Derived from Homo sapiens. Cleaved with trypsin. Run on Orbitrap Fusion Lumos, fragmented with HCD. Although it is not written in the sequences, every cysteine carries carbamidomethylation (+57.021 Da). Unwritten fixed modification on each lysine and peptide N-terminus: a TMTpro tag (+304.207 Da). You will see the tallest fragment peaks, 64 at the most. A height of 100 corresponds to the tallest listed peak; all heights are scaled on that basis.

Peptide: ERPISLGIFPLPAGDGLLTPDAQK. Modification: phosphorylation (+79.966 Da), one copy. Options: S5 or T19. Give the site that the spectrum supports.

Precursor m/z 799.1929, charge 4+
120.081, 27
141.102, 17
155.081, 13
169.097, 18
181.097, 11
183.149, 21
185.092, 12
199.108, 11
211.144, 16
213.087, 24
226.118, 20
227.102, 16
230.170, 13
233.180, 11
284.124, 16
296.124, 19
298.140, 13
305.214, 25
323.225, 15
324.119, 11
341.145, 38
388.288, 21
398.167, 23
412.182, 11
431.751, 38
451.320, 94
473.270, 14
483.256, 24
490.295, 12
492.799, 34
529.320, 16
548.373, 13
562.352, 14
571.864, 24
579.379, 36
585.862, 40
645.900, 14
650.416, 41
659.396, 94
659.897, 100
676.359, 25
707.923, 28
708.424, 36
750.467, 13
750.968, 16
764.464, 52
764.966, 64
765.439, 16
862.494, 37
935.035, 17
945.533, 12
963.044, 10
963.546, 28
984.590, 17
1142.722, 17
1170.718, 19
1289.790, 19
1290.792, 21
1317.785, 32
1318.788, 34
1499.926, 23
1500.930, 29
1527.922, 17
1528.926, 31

b8^2 at 585.862, b9^2 at 659.396 and b11^2 at 764.464 can be matched with the modification on T19, but not with it on S5. Modification site T19, peptide ERPISLGIFPLPAGDGLLT[+79.9663]PDAQK.

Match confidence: 99%
Fragment ions: immonium F 120.081, PA-CO internal 141.102, PA internal 169.097, PI-CO internal 183.149, PD-CO internal 185.092, PI internal 211.144, PD internal 213.087, PAG internal 226.118, PDA internal 284.124, intact tag 305.214, PAGD internal 341.145, PAGDG internal 398.167, PDAQ internal 412.182, y5^2 431.751, y1 451.320, y6-H3PO4^2 473.270, b7^2 529.320, y2-NH3 562.352, y2 579.379, b8^2 585.862, y3 650.416, b9^2 659.396, b9^2 iso1 659.897, b10^2 707.923, b10^2 iso1 708.424, b11^2 764.464, b11^2 iso1 764.966, y4 765.439, y5 862.494, y6-H3PO4 945.533, b16^2 963.044, y16-H3PO4^2 963.546, a8 1142.722, b8 1170.718, a9 1289.790, a9 iso1 1290.792, b9 1317.785, b9 iso1 1318.788, a11 1499.926, a11 iso1 1500.930, b11 1527.922